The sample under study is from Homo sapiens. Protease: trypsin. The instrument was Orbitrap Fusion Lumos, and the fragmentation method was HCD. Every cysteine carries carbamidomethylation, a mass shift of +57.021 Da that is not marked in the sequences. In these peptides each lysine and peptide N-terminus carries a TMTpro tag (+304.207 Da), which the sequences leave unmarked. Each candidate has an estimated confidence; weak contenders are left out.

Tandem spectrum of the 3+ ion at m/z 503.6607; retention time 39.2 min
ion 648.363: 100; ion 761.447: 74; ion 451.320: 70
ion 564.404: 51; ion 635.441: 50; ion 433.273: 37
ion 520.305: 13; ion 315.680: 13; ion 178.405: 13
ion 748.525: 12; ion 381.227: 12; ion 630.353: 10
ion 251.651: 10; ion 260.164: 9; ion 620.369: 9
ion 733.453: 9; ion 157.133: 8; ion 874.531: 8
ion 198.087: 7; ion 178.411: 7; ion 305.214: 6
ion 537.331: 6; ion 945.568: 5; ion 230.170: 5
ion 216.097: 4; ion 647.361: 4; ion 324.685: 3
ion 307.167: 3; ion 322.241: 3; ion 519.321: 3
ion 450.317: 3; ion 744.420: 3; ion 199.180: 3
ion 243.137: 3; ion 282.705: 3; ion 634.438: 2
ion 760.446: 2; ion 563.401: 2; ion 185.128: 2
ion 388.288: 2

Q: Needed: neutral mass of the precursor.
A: Mass (neutral) 1507.960 Da, computed as (m/z − 1.00728) × 3.

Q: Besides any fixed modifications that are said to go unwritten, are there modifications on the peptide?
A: Nope.

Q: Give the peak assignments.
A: {"int LA-CO": 157.133, "int LA": 185.128, "int SQ-H2O": 198.087, "int SQ": 216.097, "y2++": 282.705, "cleaved tag": 305.214, "b1": 433.273, "y1": 451.320, "b2": 520.305, "y2": 564.404, "a3": 620.369, "b3-H2O": 630.353, "y3": 635.441, "b3": 648.363, "a4": 733.453, "b4-NH3": 744.420, "y4": 748.525, "b4": 761.447, "b5": 874.531, "b6": 945.568}

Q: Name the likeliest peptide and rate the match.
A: QSQLLALK (prob. 99%)